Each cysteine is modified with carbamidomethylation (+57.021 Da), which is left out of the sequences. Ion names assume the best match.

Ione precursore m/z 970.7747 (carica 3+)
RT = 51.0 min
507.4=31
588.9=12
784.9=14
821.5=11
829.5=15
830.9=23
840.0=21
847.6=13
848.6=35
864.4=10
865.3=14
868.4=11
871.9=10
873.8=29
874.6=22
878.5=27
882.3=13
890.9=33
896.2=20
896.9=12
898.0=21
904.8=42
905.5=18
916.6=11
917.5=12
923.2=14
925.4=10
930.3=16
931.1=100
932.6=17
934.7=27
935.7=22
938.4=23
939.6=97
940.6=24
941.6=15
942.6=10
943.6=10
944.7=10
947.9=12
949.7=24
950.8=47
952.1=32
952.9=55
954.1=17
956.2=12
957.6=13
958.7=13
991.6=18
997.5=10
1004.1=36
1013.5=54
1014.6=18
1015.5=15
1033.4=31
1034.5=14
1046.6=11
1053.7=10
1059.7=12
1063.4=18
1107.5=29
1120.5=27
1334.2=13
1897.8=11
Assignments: y9 829.5, y10 916.6, y11 1013.5, y11^2 507.4, y12^2 588.9, y17^2 847.6, y18^2 890.9, y19^2 939.6, y20^2 1004.1, b9 1033.4, b17 1897.8, b17^2 949.7, y11 13C 1014.6, b9 13C 1034.5
Hits:
#1 TISIDENMEPSPTGDFYPSPSSPAAGSR - fairly high, 90%
Formula: C124H188N32O47S
Calculated monoisotopic mass: 2909.3025 Da
Mass error: -0.1 ppm
Share of listed intensity explained: 28%
Protein: Nuclear factor 1 B-type (NFIB, O00712)
Organism: Homo sapiens
Measured neutral mass: 2909.302 Da

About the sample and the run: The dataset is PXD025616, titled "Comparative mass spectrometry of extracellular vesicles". Organisms in this study: Homo sapiens and Mus musculus. Recorded for this sample: treatment: ITGAV immunoprecipitation; extract: anti-ITGAV pull-down with streptavidin magnetic beads. Proteins were proteolysed with trypsin. Acquisition: CID on Orbitrap Fusion Lumos. Fragment masses are of low resolution, good to about 0.5 m/z.